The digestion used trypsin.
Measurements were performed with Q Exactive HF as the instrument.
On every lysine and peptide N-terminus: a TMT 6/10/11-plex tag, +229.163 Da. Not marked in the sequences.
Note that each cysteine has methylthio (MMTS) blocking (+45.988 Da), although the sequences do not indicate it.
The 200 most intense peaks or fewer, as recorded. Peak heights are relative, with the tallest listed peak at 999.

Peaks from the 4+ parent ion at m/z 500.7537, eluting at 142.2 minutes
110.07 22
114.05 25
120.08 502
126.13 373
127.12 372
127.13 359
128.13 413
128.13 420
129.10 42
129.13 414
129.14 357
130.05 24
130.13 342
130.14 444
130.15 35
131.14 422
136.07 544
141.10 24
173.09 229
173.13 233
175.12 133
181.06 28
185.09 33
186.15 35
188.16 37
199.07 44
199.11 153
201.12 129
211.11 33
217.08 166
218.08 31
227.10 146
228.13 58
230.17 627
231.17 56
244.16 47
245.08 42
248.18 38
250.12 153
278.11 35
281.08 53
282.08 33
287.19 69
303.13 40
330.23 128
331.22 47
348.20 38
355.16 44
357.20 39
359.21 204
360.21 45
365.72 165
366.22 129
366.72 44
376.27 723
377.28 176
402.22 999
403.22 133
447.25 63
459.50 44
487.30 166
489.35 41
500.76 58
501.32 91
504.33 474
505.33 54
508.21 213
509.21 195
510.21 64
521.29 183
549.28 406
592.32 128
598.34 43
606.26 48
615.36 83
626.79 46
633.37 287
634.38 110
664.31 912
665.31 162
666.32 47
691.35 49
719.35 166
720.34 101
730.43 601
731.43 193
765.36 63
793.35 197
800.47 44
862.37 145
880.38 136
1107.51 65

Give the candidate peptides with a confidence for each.
- GDFDESLNYPEQK (prob. 99%)

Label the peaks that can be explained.
376.27 y1; 504.33 y2; 633.37 y3; 730.43 y4; 365.72 y4²⁺; 447.25 y5²⁺; 287.19 b1; 402.22 b2; 549.28 b3; 664.31 b4; 793.35 b5; 880.38 b6; 1107.51 b8; 487.30 y2-NH3; 244.16 y2-NH3²⁺; 615.36 y3-H2O; 357.20 y4-NH3²⁺; 862.37 b6-H2O; 521.29 a3; 765.36 a5; 173.13 int(SL-CO); 199.07 int(ES-H2O); 199.11 int(PE-CO); 201.12 int(SL); 217.08 int(ES); 227.10 int(PE); 228.13 int(LN); 245.08 int(DE); 250.12 int(NY-CO); 278.11 int(NY); 355.16 int(PEQ); 120.08 F immonium; 136.07 Y immonium; 230.17 intact tag; 126.13 reporter; 127.12 reporter; 127.13 reporter; 128.13 reporter; 128.13 reporter; 129.13 reporter; 129.14 reporter; 130.13 reporter; 130.14 reporter; 130.15 reporter; 131.14 reporter; 218.08 int(ES) iso1; 231.17 intact tag iso1; 366.22 y4²⁺ iso1; 366.72 y4²⁺ iso2; 377.28 y1 iso1; 403.22 b2 iso1; 505.33 y2 iso1; 634.38 y3 iso1; 665.31 b4 iso1; 666.32 b4 iso2; 731.43 y4 iso1

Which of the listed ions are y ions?
y1, y2, y3, y4 and y5.

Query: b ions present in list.
b1, b2, b3, b4, b5, b6 and b8.

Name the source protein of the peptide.
Vacuolar protein sorting-associated protein 29 (Vps29, B2RZ78, Rattus norvegicus), residues 61 to 73.

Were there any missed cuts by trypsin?
It has none.